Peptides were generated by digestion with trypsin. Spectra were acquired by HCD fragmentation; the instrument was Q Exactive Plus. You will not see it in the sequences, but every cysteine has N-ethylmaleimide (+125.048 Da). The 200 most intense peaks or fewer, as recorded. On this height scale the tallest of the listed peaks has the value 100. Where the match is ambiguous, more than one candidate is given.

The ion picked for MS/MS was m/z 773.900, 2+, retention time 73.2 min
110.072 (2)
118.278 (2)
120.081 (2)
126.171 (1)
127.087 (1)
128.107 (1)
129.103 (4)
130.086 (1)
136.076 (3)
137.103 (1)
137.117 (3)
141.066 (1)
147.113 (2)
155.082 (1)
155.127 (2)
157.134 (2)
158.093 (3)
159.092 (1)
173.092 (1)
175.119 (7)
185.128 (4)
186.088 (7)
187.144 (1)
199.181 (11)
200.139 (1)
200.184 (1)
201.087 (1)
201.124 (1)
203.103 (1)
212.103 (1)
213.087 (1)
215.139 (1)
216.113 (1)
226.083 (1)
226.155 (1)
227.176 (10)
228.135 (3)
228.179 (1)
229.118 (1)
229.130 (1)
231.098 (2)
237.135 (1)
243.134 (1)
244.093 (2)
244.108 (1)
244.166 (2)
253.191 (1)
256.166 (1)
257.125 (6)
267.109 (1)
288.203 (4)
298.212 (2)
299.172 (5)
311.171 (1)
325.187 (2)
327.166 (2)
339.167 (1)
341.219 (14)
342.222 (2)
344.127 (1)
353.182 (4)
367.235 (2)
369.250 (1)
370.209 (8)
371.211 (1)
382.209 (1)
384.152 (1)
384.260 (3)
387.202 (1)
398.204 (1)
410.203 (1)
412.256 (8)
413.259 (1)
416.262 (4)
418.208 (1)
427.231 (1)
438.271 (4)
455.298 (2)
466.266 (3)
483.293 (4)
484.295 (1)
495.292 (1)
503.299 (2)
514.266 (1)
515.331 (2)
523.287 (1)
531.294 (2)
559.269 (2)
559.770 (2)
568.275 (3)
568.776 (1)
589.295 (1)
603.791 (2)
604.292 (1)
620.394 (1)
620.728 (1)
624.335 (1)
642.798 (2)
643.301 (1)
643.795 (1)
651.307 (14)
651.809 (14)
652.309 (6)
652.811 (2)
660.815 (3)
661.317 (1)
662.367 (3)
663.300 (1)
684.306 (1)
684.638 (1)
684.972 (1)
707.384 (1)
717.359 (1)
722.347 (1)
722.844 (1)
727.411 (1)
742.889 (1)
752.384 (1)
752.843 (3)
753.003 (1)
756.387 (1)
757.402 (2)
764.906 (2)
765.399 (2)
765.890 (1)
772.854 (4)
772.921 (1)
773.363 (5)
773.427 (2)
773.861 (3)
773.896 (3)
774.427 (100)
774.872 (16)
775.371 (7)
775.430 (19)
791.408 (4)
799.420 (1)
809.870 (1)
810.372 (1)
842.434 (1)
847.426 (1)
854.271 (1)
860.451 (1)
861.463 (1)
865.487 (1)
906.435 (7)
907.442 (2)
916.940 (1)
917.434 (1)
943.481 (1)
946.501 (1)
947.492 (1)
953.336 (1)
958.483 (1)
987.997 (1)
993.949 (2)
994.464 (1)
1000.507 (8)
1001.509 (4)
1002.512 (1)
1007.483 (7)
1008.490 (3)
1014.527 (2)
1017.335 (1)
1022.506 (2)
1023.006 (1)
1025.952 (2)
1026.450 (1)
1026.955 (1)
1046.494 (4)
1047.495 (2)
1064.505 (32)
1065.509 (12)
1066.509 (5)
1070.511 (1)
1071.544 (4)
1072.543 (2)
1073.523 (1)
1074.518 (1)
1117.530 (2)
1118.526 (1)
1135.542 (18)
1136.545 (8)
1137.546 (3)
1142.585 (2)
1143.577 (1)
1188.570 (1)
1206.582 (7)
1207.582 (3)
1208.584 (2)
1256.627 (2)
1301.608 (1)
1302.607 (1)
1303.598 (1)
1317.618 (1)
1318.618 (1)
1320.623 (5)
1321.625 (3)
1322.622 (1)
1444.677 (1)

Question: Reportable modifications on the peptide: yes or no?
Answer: Yes, namely oxidation on M10.

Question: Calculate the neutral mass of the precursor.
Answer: 1545.785 Da = 2 × (m/z − 1.00728).

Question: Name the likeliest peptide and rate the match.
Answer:
1. LLNAAGTDEM(+15.99)VQLR 99%

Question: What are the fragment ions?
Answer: 158.093 [y1-NH3] | 175.119 [y1] | 186.088 [NA internal] | 199.181 [a2] | 200.139 [LN-CO internal] | 200.184 [a2+i] | 227.176 [b2] | 228.135 [LN internal] | 228.179 [b2+i] | 257.125 [NAA internal] | 288.203 [y2] | 299.172 [LNA internal] | 341.219 [b3] | 342.222 [b3+i] | 370.209 [LNAA internal] | 371.211 [LNAA internal+i] | 384.260 [a4] | 412.256 [b4] | 413.259 [b4+i] | 416.262 [y3] | 455.298 [a5] | 466.266 [b5-NH3] | 483.293 [b5] | 484.295 [b5+i] | 515.331 [y4] | 523.287 [b6-NH3] | 559.269 [y10-H2O^2] | 559.770 [y10-H2O^2+i] | 568.275 [y10^2] | 568.776 [y10^2+i] | 603.791 [y11^2] | 604.292 [y11^2+i] | 624.335 [b7-NH3] | 660.815 [y12^2] | 661.317 [y12^2+i] | 662.367 [y5] | 717.359 [y13^2] | 727.411 [y6-CH4SO] | 756.387 [b8] | 773.896 [precursor^2] | 791.408 [y6] | 842.434 [y7-CH4SO] | 906.435 [y7] | 907.442 [y7+i] | 943.481 [y8-CH4SO] | 1000.507 [y9-CH4SO] | 1001.509 [y9-CH4SO+i] | 1002.512 [y9-CH4SO+2i] | 1007.483 [y8] | 1008.490 [y8+i] | 1046.494 [y9-H2O] | 1047.495 [y9-H2O+i] | 1064.505 [y9] | 1065.509 [y9+i] | 1066.509 [y9+2i] | 1071.544 [y10-CH4SO] | 1072.543 [y10-CH4SO+i] | 1117.530 [y10-H2O] | 1118.526 [y10-H2O+i] | 1135.542 [y10] | 1136.545 [y10+i] | 1137.546 [y10+2i] | 1142.585 [y11-CH4SO] | 1188.570 [y11-H2O] | 1206.582 [y11] | 1207.582 [y11+i] | 1208.584 [y11+2i] | 1256.627 [y12-CH4SO] | 1320.623 [y12] | 1321.625 [y12+i] | 1322.622 [y12+2i]